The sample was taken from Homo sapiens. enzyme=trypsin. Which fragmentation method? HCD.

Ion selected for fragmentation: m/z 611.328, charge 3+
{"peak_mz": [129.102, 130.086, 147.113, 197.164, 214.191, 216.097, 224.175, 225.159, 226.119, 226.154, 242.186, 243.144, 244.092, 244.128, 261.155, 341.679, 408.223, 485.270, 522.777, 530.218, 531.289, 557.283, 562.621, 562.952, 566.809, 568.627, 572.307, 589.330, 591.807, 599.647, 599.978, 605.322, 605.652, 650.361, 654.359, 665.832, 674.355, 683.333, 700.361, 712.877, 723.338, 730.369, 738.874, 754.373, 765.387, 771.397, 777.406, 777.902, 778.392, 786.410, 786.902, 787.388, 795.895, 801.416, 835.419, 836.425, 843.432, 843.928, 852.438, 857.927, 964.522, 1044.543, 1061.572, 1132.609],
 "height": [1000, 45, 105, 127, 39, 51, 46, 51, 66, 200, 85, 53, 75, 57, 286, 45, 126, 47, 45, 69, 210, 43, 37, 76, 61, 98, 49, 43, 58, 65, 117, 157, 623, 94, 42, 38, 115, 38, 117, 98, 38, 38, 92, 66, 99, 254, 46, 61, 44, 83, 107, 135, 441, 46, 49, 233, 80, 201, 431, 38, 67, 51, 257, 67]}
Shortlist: {"KPTASSSRQDKEAWIK": 0.90}
Modified residues: none
Formula: C79H130N24O26
Calculated mass: 1830.9588 Da
Bonds covered: 7 of 15
Source protein: Arf-GAP with coiled-coil, ANK repeat and PH domain-containing protein 3 (ACAP3, Q96P50)
Location: 494-509
Measured neutral mass: 1830.962 Da
Stretches of unproven order: T3-S5, S7-R8, Q9-W14
Peak labels:
129.10  y1-H2O
130.09  y1-NH3
147.11  y1
226.15  b2
242.19  y2-H2O
243.14  b5++
408.22  b8++
485.27  b5
568.63  y15+++
572.31  b6
605.32  prec-H2O+++
605.65  prec-NH3+++
665.83  y11-NH3++
674.36  y11++
778.39  b14-NH3++
786.90  b14++
843.43  b15++
843.93  y15-NH3++
852.44  y15++